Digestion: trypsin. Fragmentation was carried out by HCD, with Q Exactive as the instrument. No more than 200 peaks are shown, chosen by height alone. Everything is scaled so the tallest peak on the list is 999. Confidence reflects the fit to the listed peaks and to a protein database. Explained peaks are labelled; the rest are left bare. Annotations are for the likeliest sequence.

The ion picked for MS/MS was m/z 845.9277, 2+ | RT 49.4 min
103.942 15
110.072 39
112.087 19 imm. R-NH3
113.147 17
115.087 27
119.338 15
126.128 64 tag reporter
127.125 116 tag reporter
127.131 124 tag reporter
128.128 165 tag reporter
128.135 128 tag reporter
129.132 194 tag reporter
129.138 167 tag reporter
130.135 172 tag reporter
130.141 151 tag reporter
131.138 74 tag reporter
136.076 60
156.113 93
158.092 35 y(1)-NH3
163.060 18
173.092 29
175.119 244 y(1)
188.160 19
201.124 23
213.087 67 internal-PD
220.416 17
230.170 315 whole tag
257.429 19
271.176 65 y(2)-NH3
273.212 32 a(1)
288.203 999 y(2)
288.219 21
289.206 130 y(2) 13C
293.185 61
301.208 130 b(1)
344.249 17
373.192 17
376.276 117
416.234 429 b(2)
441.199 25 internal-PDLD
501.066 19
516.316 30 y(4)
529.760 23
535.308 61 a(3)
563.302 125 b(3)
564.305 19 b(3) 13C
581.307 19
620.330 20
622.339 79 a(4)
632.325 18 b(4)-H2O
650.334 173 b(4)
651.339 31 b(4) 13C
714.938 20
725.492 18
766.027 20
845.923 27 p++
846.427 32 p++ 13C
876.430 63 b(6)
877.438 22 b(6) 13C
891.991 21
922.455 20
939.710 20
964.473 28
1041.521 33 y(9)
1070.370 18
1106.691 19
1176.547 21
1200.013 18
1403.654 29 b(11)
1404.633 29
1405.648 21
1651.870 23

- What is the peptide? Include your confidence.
  [TMT6plex]-ADFSPESPDLDLR
Match confidence: secure